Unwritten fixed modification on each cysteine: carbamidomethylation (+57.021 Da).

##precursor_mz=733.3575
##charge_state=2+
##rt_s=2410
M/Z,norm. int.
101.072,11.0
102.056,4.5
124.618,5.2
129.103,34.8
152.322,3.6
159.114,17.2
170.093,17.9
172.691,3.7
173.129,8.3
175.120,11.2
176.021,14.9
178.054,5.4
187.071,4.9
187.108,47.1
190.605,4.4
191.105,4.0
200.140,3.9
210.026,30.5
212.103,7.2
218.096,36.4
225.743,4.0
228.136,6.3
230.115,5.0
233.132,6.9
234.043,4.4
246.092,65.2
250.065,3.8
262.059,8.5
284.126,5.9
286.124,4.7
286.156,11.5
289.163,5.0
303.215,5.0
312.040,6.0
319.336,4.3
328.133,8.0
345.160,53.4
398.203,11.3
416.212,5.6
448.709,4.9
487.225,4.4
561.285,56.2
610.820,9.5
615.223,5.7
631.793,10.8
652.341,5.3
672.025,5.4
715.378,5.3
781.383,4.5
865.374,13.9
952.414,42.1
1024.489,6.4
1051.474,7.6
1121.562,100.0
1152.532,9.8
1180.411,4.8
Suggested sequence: NMVPGESVYGEKR
ID confidence: 98%
Theoretical neutral mass: 1464.7031 Da; Error: -1.8 ppm; Intensity explained: 54%; Bonds covered: 5 of 12; Protein's organism: Marchantia polymorpha; Precursor neutral mass: 1464.700 Da; Order not shown by the fragments: N1-M2, P4-V8, Y9-E11
Interpreted peaks:
175.12  y1
303.22  y2
652.34  y5
1121.56  y10
561.29  y10++
610.82  y11++
246.09  b2
345.16  b3
328.13  b3-NH3
218.10  a2
159.11  internal-SV-CO
187.07  internal-GE
187.11  internal-SV
284.13  internal-PGE
102.06  imm. E

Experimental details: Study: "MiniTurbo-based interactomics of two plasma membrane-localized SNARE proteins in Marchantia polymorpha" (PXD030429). In terms of species, the sample is from Marchantia polymorpha. The protease here was trypsin. Setup: Q Exactive, HCD.